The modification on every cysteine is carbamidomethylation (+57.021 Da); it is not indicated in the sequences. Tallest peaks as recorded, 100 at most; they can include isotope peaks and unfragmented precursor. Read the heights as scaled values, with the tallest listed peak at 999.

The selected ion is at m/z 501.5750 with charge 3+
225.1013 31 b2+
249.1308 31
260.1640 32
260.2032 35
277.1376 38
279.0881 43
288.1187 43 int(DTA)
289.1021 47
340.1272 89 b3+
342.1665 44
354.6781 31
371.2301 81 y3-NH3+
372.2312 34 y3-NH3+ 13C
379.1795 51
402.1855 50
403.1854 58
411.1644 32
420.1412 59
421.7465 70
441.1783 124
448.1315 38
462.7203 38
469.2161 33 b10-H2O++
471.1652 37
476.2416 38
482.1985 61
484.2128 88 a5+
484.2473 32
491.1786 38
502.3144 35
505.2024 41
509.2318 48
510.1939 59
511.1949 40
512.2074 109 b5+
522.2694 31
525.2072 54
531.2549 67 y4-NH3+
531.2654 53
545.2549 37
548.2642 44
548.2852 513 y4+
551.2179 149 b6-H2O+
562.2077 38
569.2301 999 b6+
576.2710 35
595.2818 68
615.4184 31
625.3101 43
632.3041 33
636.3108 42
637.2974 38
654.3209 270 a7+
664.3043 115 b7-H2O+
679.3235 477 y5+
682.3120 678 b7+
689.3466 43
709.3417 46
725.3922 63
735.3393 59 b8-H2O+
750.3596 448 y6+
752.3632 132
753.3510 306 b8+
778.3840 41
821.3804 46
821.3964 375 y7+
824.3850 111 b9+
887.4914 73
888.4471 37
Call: SHDTAGLAAMCQLK - 99%
Elemental formula: C61H103N19O21S2 | Calculated mass: 1501.7017 Da | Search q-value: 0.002 | Neutral mass: 1501.703 Da | Order not shown by the fragments: S1-H2, T4-A5, C11-K14

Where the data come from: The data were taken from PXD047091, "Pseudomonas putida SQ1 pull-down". Sample organism: Pseudomonas putida. Experimental condition: strain: SQ1; material: cell lysate; medium: sulfoquinovose; extract: streptavidin pull-down, on-bead digest. The digesting enzyme was trypsin. Acquisition instrument: Bruker Daltonics timsTOF series.